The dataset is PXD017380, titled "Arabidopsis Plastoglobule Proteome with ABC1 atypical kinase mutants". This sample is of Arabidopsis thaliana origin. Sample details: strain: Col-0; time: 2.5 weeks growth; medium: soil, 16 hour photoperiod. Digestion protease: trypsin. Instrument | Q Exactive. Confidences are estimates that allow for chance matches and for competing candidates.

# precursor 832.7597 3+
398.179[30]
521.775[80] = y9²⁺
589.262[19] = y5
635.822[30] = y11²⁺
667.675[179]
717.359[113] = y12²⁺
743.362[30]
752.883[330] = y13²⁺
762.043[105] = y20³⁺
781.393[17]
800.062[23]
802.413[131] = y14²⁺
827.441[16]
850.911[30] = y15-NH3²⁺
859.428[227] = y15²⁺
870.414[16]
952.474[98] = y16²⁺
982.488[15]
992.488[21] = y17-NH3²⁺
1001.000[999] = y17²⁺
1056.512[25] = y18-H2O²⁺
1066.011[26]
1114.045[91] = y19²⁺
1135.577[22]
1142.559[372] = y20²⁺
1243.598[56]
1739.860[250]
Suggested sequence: VLGPEPWNVAYVEPSIRPDDSR (prob. 0.99)
Mods: none; Mass error: +5.1 ppm; Share of listed intensity explained: 80%; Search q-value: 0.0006; Precursor neutral mass: 2495.257 Da; Order not fixed by the main ion series: V1-L2, P4-E5, V12-E13, P14-R17, P18-R22